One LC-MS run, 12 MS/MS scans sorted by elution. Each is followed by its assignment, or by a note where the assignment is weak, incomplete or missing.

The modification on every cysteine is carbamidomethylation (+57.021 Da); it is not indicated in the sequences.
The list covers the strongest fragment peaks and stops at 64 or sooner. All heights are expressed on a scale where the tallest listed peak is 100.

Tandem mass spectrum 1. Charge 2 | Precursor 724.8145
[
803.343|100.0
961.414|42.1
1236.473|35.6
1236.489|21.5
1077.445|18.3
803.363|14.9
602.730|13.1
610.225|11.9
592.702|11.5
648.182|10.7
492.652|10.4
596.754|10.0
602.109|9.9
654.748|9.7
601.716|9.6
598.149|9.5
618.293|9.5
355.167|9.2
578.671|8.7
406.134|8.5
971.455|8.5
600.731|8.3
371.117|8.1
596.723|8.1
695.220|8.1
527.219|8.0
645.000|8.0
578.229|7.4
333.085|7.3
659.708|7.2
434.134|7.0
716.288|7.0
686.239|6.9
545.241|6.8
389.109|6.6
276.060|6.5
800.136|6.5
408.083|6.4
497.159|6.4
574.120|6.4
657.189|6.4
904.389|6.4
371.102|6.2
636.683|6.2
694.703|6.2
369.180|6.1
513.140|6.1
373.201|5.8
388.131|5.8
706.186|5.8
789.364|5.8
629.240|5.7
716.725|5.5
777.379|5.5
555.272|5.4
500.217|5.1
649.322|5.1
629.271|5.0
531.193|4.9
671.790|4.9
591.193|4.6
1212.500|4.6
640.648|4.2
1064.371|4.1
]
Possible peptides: {"LVCDGTPQCQDR": "90%"}
Mods: only the fixed ones; Chemical formula: C56H93N19O22S2; Precursor mass error: -2.7 ppm; Matched intensity: 36%; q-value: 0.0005
Assignments:
* 333.085 = internal CDG
* 434.134 = internal CDGT
* 527.219 = b5-H2O
* 545.241 = b5
* 578.229 = y4
* 610.225 = y10-NH3^2
* 803.343 = y6
* 904.389 = y7
* 961.414 = y8
* 1236.473 = y10

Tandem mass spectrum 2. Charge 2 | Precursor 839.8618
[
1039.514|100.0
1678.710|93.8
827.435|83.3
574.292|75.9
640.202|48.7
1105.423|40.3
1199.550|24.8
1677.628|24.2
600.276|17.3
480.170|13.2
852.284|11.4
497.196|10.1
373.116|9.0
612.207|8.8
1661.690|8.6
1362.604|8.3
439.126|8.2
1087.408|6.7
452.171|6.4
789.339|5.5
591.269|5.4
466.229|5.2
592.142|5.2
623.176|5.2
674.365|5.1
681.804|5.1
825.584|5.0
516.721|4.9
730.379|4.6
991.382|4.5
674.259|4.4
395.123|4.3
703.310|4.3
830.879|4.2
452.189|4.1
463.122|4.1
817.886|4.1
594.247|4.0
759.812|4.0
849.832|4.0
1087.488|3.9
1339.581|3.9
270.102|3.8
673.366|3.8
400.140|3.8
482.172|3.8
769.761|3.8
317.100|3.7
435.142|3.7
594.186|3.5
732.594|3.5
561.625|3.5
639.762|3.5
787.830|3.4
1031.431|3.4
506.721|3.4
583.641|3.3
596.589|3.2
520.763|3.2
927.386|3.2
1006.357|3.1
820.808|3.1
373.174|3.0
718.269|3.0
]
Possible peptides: {"NSDYCPDPGVPAGSSR": "90%"}
Mods: only the fixed ones; Chemical formula: C68H103N21O27S; Precursor mass error: +2.2 ppm; Matched intensity: 75%; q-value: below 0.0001
Assignments:
* 373.116 = internal CPD
* 439.126 = internal DYC
* 466.229 = internal PDPGV
* 480.170 = b4
* 574.292 = y6
* 591.269 = y12-H2O^2
* 600.276 = y12^2
* 612.207 = a5
* 623.176 = b5-NH3
* 640.202 = b5
* 673.366 = y7
* 681.804 = y13^2
* 730.379 = y8
* 827.435 = y9
* 852.284 = b7
* 1006.357 = b9
* 1039.514 = y11
* 1087.408 = b10-H2O
* 1105.423 = b10
* 1199.550 = y12
* 1362.604 = y13
* 1678.710 = precursor

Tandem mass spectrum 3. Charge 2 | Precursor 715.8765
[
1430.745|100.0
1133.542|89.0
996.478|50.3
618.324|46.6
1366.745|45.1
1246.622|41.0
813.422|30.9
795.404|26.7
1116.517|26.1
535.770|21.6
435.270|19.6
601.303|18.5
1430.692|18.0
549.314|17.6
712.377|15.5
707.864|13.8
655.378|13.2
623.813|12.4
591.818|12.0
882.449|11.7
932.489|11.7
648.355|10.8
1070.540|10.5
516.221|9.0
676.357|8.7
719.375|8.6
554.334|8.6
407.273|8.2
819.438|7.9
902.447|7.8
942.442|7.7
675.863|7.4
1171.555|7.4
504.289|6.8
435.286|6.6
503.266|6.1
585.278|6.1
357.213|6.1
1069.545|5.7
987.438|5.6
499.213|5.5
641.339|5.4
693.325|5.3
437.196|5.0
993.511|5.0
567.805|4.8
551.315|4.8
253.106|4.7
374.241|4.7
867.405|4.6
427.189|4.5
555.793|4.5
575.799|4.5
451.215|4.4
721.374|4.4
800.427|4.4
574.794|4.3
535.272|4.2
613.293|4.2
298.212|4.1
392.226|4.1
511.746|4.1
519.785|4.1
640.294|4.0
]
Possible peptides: {"AIIHNYTPM(ox)NLK": "99%"}
Mods: oxidation on M9; Chemical formula: C64H103N17O18S; Precursor mass error: -0.2 ppm; Matched intensity: 68%; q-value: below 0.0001
Assignments:
* 298.212 = b3
* 357.213 = y3-NH3
* 374.241 = y3
* 407.273 = a4
* 435.270 = b4
* 503.266 = y4-H2O
* 516.221 = internal HNYT
* 549.314 = b5
* 591.818 = y10-CH4SO^2
* 601.303 = y5-NH3
* 618.324 = y5
* 623.813 = y10^2
* 655.378 = y6-CH4SO
* 712.377 = b6
* 719.375 = y6
* 795.404 = b7-H2O
* 813.422 = b7
* 882.449 = y7
* 932.489 = y8-CH4SO
* 993.511 = b9-CH4SO
* 996.478 = y8
* 1069.545 = y9-CH4SO
* 1116.517 = y9-NH3
* 1133.542 = y9
* 1171.555 = b10
* 1246.622 = y10
* 1430.745 = precursor

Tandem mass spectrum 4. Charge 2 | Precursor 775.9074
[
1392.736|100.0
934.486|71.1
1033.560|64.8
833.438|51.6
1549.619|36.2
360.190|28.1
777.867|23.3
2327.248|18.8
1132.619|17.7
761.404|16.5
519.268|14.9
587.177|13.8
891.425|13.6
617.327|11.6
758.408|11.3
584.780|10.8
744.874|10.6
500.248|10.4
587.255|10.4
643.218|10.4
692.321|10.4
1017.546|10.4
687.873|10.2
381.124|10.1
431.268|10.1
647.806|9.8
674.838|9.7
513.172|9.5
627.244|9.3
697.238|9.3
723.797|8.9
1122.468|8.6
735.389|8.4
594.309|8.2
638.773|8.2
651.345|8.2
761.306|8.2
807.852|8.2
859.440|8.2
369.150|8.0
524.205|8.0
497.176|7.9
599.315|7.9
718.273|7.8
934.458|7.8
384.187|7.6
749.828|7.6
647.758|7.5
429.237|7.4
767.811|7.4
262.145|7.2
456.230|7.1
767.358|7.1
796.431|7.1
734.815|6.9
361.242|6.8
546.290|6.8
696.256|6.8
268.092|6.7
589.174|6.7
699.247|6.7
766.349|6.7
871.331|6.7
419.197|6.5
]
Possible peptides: {"SAPYVVTGSVDQTVK": "90%"}
Mods: none; Chemical formula: C68H111N17O24; Precursor mass error: +0.9 ppm; Matched intensity: 43%; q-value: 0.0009; Source protein: Lissencephaly-1 homolog (LOC113115018, A0A6P6QXK6)
Assignments:
* 360.190 = internal PYV
* 419.197 = b4
* 500.248 = b5-H2O
* 599.315 = b6-H2O
* 617.327 = b6
* 687.873 = y13-H2O^2
* 758.408 = y7-H2O
* 833.438 = y8
* 934.486 = y9
* 1033.560 = y10
* 1132.619 = y11
* 1392.736 = y13

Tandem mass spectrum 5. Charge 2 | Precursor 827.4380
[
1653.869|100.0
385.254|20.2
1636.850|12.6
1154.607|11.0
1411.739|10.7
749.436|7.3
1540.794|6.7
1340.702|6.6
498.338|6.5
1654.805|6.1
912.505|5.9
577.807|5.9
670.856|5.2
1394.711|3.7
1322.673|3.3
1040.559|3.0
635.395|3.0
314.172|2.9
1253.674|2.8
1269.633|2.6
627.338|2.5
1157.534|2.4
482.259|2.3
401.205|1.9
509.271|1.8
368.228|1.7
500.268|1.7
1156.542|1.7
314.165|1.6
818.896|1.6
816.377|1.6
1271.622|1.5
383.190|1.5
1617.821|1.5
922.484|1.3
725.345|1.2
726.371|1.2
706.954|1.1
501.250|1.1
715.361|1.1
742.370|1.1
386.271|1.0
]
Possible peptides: {"LEASVNQYNHIPLR": "99%"}
Mods: none; Chemical formula: C73H116N22O22; Precursor mass error: -1.2 ppm; Matched intensity: 86%; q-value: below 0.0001
Assignments:
* 314.172 = b3
* 368.228 = y3-NH3
* 383.190 = b4-H2O
* 385.254 = y3
* 401.205 = b4
* 482.259 = b5-H2O
* 498.338 = y4
* 500.268 = b5
* 577.807 = y9^2
* 627.338 = y10^2
* 635.395 = y5
* 670.856 = y11^2
* 725.345 = b7-NH3
* 742.370 = b7
* 749.436 = y6
* 912.505 = y7
* 1040.559 = y8
* 1154.607 = y9
* 1156.542 = b10
* 1253.674 = y10
* 1269.633 = b11
* 1322.673 = y11-H2O
* 1340.702 = y11
* 1394.711 = y12-NH3
* 1411.739 = y12
* 1540.794 = y13
* 1653.869 = precursor

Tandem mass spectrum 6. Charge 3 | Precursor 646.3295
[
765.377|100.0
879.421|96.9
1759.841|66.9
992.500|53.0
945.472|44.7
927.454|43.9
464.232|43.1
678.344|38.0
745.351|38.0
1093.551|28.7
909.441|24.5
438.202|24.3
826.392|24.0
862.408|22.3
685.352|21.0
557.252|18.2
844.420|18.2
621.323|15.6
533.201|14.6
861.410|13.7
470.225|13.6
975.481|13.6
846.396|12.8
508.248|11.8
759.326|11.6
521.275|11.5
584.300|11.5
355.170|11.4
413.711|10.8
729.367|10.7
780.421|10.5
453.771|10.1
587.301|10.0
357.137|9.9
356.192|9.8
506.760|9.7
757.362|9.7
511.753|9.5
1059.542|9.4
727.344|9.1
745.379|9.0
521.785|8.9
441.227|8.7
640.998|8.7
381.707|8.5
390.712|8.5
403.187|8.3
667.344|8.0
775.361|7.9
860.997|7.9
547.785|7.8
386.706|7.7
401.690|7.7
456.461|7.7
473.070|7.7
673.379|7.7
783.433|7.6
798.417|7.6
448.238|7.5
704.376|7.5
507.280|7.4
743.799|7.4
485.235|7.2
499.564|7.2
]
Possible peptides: {"LM(ox)KPGDSVTLNSGLTEMK": "90%"}
Mods: oxidation on M2; Chemical formula: C81H141N21O29S2; Precursor mass error: +1.1 ppm; Matched intensity: 53%; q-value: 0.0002
Assignments:
* 357.137 = internal PGDS
* 413.711 = b8-H2O^2
* 464.232 = b9-H2O^2
* 508.248 = y4
* 557.252 = internal PGDSVT
* 621.323 = y5
* 678.344 = y6
* 727.344 = b7-H2O
* 745.351 = b7
* 765.377 = y7
* 780.421 = b8-CH4SO
* 844.420 = b8
* 861.410 = y8-H2O
* 879.421 = y8
* 927.454 = b9-H2O
* 945.472 = b9
* 975.481 = y9-NH3
* 992.500 = y9
* 1093.551 = y10

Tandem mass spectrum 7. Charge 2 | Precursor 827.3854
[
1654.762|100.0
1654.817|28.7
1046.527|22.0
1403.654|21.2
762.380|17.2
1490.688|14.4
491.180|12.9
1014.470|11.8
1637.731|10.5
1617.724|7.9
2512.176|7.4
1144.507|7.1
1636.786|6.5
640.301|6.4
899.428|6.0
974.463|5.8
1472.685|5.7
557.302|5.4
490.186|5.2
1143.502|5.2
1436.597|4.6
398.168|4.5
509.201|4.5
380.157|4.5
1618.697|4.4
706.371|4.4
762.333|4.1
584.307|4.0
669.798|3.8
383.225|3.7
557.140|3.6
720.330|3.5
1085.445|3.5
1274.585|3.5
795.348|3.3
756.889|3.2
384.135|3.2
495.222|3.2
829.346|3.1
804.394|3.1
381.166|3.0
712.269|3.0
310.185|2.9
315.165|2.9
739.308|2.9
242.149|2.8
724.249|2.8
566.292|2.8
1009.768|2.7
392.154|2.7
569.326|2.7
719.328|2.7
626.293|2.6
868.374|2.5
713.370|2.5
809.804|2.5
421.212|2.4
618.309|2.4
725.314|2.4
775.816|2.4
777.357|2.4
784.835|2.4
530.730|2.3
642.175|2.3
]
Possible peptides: {"YSFIEDHGCLVDAK": "99%"}
Mods: only the fixed ones; Chemical formula: C73H108N18O24S; Precursor mass error: +3.5 ppm; Matched intensity: 25%; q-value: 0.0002
Assignments:
* 315.165 = y3-H2O
* 380.157 = b3-H2O
* 398.168 = b3
* 640.301 = b5
* 762.380 = y7
* 899.428 = y8
* 1014.470 = y9
* 1143.502 = y10
* 1144.507 = y10 M+1
* 1403.654 = y12
* 1436.597 = b12
* 1472.685 = y13-H2O
* 1490.688 = y13

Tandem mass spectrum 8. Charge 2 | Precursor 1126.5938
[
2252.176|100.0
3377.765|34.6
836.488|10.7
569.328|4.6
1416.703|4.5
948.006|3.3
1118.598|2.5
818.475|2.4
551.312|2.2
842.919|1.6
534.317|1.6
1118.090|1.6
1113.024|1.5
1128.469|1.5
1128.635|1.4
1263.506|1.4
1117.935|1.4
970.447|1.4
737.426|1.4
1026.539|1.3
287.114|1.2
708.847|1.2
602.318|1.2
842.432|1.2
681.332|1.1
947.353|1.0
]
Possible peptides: {"TVGTPIPAVPGSTNTGTVPTQEK": "60%", "anything else": "40%"}
Assignments:
* 551.312 = b6-H2O
* 569.328 = b6
* 602.318 = y5
* 708.847 = y14^2
* 737.426 = b8
* 818.475 = b9-H2O
* 836.488 = b9
* 842.432 = y17^2
* 1026.539 = y21^2
* 1118.090 = precursor-NH3^2
* 1118.598 = precursor-NH3^2 M+1
* 1416.703 = y14
* 2252.176 = precursor

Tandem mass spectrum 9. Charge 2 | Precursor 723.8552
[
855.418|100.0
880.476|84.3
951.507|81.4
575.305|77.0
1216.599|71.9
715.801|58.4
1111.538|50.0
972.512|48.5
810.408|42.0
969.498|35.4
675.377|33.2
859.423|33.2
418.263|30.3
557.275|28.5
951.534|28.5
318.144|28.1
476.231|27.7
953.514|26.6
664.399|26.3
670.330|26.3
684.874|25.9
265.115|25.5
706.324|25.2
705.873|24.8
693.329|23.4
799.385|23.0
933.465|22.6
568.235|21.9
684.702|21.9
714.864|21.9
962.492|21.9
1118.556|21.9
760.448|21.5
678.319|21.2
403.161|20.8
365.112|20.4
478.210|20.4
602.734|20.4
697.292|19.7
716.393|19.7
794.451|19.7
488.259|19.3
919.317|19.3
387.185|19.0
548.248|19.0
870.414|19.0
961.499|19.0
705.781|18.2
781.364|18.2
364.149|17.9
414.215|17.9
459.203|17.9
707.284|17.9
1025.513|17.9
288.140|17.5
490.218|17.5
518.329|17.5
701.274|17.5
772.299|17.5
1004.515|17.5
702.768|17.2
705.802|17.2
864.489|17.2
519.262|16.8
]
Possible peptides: {"TSFCASEFVITGK": "90%"}
Mods: only the fixed ones; Chemical formula: C64H99N15O21S; Precursor mass error: +6.8 ppm; Matched intensity: 17%; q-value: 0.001
Assignments:
* 318.144 = b3-H2O
* 418.263 = y4
* 664.399 = y6
* 880.476 = y8
* 951.507 = y9
* 1111.538 = y10

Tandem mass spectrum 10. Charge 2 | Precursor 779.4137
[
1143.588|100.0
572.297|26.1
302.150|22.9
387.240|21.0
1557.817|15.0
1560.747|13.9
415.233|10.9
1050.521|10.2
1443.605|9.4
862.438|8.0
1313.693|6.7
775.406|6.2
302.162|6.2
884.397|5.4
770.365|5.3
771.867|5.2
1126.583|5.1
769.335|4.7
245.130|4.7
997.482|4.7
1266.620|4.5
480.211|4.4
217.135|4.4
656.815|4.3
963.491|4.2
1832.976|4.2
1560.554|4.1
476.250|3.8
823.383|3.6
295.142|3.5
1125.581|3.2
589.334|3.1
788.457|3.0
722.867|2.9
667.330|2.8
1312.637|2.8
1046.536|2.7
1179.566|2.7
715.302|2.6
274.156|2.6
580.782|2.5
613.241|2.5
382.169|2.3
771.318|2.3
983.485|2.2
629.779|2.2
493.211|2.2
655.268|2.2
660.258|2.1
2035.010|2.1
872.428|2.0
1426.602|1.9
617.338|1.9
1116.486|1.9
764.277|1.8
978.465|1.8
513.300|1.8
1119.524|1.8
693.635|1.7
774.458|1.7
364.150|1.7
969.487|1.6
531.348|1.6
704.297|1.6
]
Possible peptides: {"IMGIPEEEQTGLLK": "99%"}
Mods: none; Chemical formula: C68H116N16O23S; Precursor mass error: +0.5 ppm; Matched intensity: 58%; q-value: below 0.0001
Assignments:
* 217.135 = a2
* 245.130 = b2
* 274.156 = a3
* 302.150 = b3
* 387.240 = a4
* 415.233 = b4
* 531.348 = y5
* 572.297 = y10^2
* 613.241 = internal PEEEQ
* 722.867 = y13^2
* 770.365 = b7
* 788.457 = y7
* 1046.536 = y9
* 1125.581 = y10-H2O
* 1143.588 = y10
* 1313.693 = y12
* 1557.817 = precursor

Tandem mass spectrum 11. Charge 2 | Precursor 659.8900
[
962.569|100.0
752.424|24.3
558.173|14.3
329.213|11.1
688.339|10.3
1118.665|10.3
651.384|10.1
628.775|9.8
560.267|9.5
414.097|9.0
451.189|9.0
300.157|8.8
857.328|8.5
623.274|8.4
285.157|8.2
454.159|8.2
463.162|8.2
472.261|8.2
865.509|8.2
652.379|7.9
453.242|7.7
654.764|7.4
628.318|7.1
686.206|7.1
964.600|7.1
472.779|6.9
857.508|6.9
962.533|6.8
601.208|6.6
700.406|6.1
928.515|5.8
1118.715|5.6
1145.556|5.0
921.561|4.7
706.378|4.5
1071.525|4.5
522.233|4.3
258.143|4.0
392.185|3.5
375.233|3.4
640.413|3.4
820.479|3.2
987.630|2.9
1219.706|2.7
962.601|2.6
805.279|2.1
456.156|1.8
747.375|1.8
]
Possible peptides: {"VTGVPLTYLLSR": "99%"}
Mods: none; Chemical formula: C61H103N15O17; Precursor mass error: -0.1 ppm; Matched intensity: 40%; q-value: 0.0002
Assignments:
* 258.143 = b3
* 375.233 = y3
* 472.779 = y8-H2O^2
* 651.384 = y5
* 752.424 = y6
* 865.509 = y7
* 962.569 = y8
* 1118.665 = y10
* 1219.706 = y11

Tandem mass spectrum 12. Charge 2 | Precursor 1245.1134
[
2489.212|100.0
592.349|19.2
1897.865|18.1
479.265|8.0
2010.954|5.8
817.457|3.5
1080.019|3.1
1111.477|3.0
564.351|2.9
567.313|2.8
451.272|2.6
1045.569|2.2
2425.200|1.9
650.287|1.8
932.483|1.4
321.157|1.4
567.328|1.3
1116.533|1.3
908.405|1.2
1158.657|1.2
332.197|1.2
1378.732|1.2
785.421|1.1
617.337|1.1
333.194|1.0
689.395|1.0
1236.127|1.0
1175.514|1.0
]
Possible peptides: {"IFAFIPGADLIGYGFDAAAEQM(ox)R": "90%"}
Mods: oxidation on M22; Chemical formula: C115H169N27O33S; Precursor mass error: +1.0 ppm; Matched intensity: 92%; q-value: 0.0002
Assignments:
* 332.197 = b3
* 451.272 = a4
* 479.265 = b4
* 564.351 = a5
* 567.313 = internal PGADLI
* 592.349 = b5
* 650.287 = y5
* 689.395 = b6
* 817.457 = b8
* 932.483 = b9
* 1045.569 = b10
* 1111.477 = y10
* 1158.657 = b11
* 1378.732 = b13
* 1897.865 = y18
* 2010.954 = y19
* 2489.212 = precursor

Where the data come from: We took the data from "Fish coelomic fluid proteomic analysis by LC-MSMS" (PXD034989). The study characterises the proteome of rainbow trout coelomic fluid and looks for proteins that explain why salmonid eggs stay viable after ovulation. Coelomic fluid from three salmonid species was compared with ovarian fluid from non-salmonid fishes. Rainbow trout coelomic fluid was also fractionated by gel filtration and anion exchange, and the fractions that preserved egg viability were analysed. For digestion, trypsin was used. Run on timsTOF Pro.